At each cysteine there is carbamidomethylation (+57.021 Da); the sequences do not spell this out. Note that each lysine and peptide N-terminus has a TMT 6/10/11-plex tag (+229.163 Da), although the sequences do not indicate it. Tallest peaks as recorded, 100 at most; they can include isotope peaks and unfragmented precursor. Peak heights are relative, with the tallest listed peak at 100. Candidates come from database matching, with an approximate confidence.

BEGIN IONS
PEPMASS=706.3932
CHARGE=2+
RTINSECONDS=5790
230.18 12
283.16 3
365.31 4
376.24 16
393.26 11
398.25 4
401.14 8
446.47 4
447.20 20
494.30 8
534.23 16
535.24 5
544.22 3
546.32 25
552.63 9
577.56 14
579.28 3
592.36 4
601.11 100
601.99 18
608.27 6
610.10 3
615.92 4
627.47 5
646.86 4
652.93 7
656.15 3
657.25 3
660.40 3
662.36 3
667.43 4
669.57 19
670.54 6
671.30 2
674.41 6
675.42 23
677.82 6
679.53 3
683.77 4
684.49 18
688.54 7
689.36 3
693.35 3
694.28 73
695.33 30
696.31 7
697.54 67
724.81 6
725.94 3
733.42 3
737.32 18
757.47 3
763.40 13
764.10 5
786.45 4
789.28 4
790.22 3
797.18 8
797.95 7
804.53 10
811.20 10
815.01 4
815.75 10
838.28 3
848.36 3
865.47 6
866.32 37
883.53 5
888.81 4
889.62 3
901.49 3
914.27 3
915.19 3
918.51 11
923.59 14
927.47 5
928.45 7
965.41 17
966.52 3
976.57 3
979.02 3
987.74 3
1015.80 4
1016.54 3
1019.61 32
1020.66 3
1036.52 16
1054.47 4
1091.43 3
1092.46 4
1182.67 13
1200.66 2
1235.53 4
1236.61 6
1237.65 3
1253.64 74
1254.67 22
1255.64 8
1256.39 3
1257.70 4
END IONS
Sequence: YTNEEVAK (almost certain)
Modified residues: only the fixed ones
Mass error: -3.0 ppm
Share of listed intensity explained: 31%
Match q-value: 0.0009
Organism: Rattus norvegicus
Precursor neutral mass: 1410.772 Da
Assignments: 376.24 = y1 | 393.26 = b1 | 447.20 = y2 | 494.30 = b2 | 546.32 = y3 | 608.27 = b3 | 675.42 = y4 | 697.54 = precursor-H2O++ | 737.32 = b4 | 786.45 = y5-H2O | 804.53 = y5 | 848.36 = b5-H2O | 866.32 = b5 | 901.49 = y6-NH3 | 918.51 = y6 | 965.41 = b6 | 966.52 = b6 isotope | 1019.61 = y7 | 1020.66 = y7 isotope | 1036.52 = b7

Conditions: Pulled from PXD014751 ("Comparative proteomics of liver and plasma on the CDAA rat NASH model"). Origin (species): Rattus norvegicus. Recorded for this sample: strain: Han Wistar (RjHan:WI); time: 12 weeks on diet; diet: CDAA and CSAA animals mixed in one TMT plex. Proteolytic enzyme: trypsin. Fragment spectra were generated by CID and measured on Orbitrap Fusion Lumos. Fragment masses are of low resolution, good to about 0.5 m/z.